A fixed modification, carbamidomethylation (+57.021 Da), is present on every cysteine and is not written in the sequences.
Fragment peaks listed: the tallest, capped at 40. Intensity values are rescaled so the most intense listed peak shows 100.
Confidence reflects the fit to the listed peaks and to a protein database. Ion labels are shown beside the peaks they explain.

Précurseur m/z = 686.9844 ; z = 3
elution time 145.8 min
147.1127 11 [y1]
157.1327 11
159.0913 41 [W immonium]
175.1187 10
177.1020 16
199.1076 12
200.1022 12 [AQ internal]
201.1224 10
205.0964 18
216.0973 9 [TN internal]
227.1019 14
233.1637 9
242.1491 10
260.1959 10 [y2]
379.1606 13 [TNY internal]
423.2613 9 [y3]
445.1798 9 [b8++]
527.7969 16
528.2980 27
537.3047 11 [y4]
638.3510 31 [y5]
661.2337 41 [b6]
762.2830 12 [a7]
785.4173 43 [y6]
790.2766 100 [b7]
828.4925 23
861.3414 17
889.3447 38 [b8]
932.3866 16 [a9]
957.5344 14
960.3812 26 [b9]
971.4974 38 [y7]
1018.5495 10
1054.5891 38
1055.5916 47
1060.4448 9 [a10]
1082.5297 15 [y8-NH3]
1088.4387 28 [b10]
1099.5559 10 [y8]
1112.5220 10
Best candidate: GRDCGDEVAQWFTNYLK - near certain
Mass error: +2.4 ppm
Share of listed intensity explained: 63%
Bond coverage: 11 of 16
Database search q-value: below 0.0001
From protein: Mitochondrial amidoxime reducing component 2 (Mtarc2, Q922Q1)
Species: Mus musculus

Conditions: The biological material was derived from Mus musculus. Sample details: genotype: wild type. Digestion protease: trypsin. Tandem mass spectra were obtained on Q Exactive Plus by means of HCD fragmentation.